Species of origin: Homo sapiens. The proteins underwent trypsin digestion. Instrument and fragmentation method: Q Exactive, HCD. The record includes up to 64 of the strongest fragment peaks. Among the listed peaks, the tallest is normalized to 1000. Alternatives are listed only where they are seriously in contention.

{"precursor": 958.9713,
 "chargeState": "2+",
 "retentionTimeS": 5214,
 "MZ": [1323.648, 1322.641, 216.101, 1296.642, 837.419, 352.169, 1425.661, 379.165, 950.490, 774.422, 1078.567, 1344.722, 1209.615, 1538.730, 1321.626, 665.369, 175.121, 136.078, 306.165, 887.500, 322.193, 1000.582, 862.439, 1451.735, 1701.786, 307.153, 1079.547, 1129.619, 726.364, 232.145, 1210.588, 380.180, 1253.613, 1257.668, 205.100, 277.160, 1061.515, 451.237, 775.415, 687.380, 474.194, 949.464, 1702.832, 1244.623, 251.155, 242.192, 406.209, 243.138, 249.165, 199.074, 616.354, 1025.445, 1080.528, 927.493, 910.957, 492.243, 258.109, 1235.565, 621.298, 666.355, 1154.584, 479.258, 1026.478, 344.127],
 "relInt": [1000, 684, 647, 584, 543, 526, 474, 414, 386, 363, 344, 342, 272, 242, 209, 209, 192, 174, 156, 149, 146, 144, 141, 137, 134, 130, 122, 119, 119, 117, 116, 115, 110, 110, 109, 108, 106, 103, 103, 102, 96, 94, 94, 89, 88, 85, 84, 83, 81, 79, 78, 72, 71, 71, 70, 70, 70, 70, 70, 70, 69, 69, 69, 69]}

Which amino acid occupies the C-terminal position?
Arginine (R)

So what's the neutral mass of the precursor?
Taking the proton mass 1.00728 off the m/z and then multiplying by 2 gives 1915.928 Da.

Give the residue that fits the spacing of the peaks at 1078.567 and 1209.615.
The match is methionine (M): gap 131.048, residue mass 131.040.

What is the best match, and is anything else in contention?
SQYLESMQIGDTIEFR (confidence 0.99)

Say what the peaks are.
  175.121 y1
  322.193 y2
  451.237 y3
  665.369 y5
  837.419 y7
  950.490 y8
  1078.567 y9
  1209.615 y10
  1296.642 y11
  1425.661 y12
  1538.730 y13
  1701.786 y14
  216.101 b2
  379.165 b3
  492.243 b4
  621.298 b5
  1080.528 b9
  1061.515 y9-NH3
  199.074 b2-NH3
  243.138 LE internal
  277.160 YL internal
  136.078 immonium Y

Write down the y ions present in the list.
y1, y2, y3, y5, y7, y8, y9, y10, y11, y12, y13 and y14.

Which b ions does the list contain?
b2, b3, b4, b5 and b9.

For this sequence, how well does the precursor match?
The calculated m/z equals 958.9566; accordingly, the error equals +15.4 ppm.